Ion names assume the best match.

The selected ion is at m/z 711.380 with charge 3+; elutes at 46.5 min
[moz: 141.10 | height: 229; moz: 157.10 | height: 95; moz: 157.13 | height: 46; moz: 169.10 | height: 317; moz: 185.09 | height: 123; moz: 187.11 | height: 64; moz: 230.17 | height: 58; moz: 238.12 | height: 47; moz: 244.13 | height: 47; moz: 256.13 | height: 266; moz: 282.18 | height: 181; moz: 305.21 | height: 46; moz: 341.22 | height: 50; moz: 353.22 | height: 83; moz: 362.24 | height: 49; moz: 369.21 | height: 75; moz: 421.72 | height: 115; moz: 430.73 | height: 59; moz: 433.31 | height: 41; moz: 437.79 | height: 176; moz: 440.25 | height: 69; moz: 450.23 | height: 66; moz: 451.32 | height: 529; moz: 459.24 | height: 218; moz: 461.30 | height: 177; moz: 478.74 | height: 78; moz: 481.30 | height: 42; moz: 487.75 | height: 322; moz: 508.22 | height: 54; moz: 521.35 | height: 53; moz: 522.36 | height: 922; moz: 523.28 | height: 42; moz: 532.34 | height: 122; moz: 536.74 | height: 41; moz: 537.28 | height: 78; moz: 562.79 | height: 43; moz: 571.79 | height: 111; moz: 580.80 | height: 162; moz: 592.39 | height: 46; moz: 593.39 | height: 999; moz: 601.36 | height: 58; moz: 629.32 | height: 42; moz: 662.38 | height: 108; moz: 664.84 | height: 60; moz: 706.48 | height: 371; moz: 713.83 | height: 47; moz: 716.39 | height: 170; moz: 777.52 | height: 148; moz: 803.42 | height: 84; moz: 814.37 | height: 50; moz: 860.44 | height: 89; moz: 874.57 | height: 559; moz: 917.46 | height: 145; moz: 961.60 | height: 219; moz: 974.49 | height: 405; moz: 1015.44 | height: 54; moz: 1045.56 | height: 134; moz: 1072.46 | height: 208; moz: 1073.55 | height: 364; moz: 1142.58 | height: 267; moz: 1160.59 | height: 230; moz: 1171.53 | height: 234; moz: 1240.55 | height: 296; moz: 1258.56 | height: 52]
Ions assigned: 141.10 = int. PA-28, 157.10 = int. GV, 169.10 = int. PA, 185.09 = int. SP, 187.11 = int. VS, 238.12 = int. SPA-18, 244.13 = int. GVS, 256.13 = int. SPA, 282.18 = int. PAL, 305.21 = cleaved tag, 353.22 = int. PALA, 362.24 = b1, 369.21 = int. SPAL, 433.31 = a2, 437.79 = y6^2, 451.32 = y1, 461.30 = b2, 481.30 = y7^2, 522.36 = y2, 532.34 = b3, 593.39 = y3, 601.36 = b4-98, 706.48 = y4, 716.39 = b5-98, 777.52 = y5, 803.42 = b6-98, 814.37 = b5, 860.44 = b7-98, 874.57 = y6, 917.46 = b8-98, 961.60 = y7, 974.49 = b9-98, 1015.44 = b8, 1072.46 = b9, 1073.55 = b10-98, 1160.59 = b11-98, 1171.53 = b10, 1240.55 = b11-18, 1258.56 = b11
Possible peptides:
* [TMTpro]-GVAS[Phospho]DSGGGVSPALAAK[TMTpro] | 95%
Chemical formula: C76[13C]14H153N20[15N]4O32P; Cleavages seen: 13 of 16; Source protein: Formin-2 (FMN2, Q9NZ56); Organism: Homo sapiens; Neutral mass: 2131.118 Da; Order not shown by the fragments: S4-D5, S6-G8

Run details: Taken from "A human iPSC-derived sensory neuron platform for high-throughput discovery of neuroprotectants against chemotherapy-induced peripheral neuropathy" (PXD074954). This sample is of Homo sapiens origin. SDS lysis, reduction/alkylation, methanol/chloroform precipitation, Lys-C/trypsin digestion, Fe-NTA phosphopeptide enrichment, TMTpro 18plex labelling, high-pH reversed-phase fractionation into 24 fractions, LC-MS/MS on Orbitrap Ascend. Protease: trypsin. Fragmentation by HCD; spectra measured on Orbitrap Ascend.